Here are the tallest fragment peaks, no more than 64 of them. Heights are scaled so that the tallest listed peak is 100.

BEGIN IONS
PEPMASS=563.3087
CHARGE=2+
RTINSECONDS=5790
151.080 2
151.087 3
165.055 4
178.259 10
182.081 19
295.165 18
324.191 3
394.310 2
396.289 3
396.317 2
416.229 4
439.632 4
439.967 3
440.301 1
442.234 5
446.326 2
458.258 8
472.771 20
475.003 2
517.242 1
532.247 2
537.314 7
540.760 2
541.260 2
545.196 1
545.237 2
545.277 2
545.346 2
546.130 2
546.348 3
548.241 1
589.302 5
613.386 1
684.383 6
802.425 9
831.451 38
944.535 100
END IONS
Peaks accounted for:
ion	m/z
y1	182.081
y2	295.165
b3	324.191
b7^2	416.229
y3	442.234
y7^2	458.258
b8^2	472.771
b5	537.314
y4	589.302
b6	684.383
y6	802.425
b7	831.451
b8	944.535
Proposed peptides:
1) [-17.0265]-QVLGRFFLY - 99%
Monoisotopic mass: 1124.6019 Da
Precursor error: +0.9 ppm
Matched intensity: 80%
Cleavages seen: 6 of 8
Protein match: Phosphatidylinositol N-acetylglucosaminyltransferase subunit Q (PIGQ, Q9BRB3)
Residues: 342-350
Taxon: Homo sapiens
Order not fixed by the main ion series: Q1-V2, G4-R5

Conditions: Sample organism: Homo sapiens. Recorded for this sample: material: brain tumor tissue; clinical group: medulloblastoma; extract: HLA class I immunoprecipitation (W6/32). Was there a digestion step? No, the peptides were measured without protease treatment. MS instrument: Orbitrap Fusion Lumos | fragmentation: CID.